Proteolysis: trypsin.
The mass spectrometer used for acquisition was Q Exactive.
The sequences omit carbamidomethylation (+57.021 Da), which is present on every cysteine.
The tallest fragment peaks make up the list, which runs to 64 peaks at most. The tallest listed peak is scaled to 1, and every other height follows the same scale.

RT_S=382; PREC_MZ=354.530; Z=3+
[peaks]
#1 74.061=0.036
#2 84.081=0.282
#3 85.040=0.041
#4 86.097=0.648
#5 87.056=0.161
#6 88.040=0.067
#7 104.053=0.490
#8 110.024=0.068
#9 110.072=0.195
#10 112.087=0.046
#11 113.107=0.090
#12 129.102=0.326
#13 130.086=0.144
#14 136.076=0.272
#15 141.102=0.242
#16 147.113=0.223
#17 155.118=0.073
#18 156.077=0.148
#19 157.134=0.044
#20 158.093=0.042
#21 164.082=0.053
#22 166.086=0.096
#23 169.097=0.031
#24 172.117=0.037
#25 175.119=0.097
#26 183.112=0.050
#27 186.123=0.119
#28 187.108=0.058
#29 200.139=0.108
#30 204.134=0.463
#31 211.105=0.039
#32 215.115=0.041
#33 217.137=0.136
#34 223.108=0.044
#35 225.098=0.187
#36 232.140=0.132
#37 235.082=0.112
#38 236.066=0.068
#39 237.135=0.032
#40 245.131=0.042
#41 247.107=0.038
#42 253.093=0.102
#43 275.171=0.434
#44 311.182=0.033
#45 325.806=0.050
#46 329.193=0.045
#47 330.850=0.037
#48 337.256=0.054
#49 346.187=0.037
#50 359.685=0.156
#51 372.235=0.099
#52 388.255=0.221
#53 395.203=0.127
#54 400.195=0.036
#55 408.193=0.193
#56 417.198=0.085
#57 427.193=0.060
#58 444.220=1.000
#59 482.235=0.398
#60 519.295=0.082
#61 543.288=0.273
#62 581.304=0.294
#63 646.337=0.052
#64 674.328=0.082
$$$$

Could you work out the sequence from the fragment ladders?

Precursor: m/z 354.530; charge: 3+; neutral mass: 1060.568 Da.

y series, read from the C-terminus, beginning at water plus a proton (19.018):
y1 147.113: +128.095 = K
y2 204.134: +57.021 = G
y3 275.171: +71.037 = A
y4 388.255: +113.084 = L/I
y5 519.295: +131.040 = M
Delta mass, final y ion to intact peptide (MH+): 542.28 = a gap of unknown composition

b-ion series, N-terminus onward, starting at 1.007 (a proton):
b? 329.193: +328.186 = a gap of unknown composition
b? 444.220: +115.027 = D
b? 543.288: +99.068 = V
b? 674.328: +131.040 = M

Reading, N- to C-terminus: [gap 328.186]DVMLAGK (unresolved stretches are given as masses). Leu and Ile weigh the same, so both are written L.

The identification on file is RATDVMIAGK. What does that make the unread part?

RAT accounts for the 328.186 gap (calc. 328.186).
Total: 1060.570 Da calculated, 1060.568 Da from the precursor.

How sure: almost certain, 99%
Labelled peaks: y1 +K 147.113; y1++ 74.061; y2 +G 204.134; y3 +A 275.171; y4 +I 388.255; y5 +M 519.295; b3 +RAT 329.193; b4 +D 444.220; b5 +V 543.288; b6 +M 674.328; y1-H2O 129.102; y1-NH3 130.086; y2-H2O 186.123; y2-NH3 187.108; b3-H2O 311.182; b4-NH3 427.193; a6 646.337; internal MI-CO 217.137; internal MI 245.131; immonium K-NH3 84.081; immonium L/I 86.097; immonium D 88.040; immonium M 104.053; immonium R-NH3 112.087